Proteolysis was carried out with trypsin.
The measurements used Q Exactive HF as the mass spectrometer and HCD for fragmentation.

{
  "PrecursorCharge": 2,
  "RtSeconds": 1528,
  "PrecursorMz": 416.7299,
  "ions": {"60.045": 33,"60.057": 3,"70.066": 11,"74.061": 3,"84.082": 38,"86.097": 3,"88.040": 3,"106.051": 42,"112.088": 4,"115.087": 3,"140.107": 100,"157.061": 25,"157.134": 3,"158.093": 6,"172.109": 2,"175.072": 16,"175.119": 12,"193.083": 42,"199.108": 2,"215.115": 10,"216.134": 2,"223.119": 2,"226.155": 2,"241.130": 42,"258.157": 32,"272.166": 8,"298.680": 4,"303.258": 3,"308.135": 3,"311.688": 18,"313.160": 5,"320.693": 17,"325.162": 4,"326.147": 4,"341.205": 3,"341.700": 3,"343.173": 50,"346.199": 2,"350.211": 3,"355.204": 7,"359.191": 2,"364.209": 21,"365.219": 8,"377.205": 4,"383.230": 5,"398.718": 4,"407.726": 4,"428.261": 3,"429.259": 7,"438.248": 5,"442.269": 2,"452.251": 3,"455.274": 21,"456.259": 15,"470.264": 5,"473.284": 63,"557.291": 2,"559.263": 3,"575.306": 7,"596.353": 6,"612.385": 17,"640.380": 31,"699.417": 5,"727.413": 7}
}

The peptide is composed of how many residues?
Number of residues: 7.

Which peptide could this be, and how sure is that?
{"TRPTK(prop)SS": "90%"}

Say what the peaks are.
[(106.051, "y1"), (193.083, "y2"), (377.205, "y3"), (575.306, "y5"), (258.157, "b2"), (456.259, "b4"), (640.380, "b5"), (320.693, "b5^2"), (727.413, "b6"), (364.209, "b6^2"), (88.040, "y1-H2O"), (175.072, "y2-H2O"), (359.191, "y3-H2O"), (557.291, "y5-H2O"), (241.130, "b2-NH3"), (438.248, "b4-H2O"), (311.688, "b5-H2O^2"), (74.061, "a1"), (428.261, "a4"), (612.385, "a5"), (699.417, "a6"), (407.726, "p-H2O^2"), (199.108, "internal PT"), (365.219, "internal PTK(prop)-H2O"), (383.230, "internal PTK(prop)"), (470.264, "internal PTK(prop)S"), (60.045, "Imm-S"), (70.066, "Imm-P"), (112.088, "Imm-R-NH3")]

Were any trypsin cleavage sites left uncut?
No site was missed.

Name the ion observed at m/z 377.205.
m/z 377.205: y3, the last 3 residues (KSS), charge 1+.

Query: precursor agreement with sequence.
Error +0.3 ppm vs. calculated m/z 416.7298.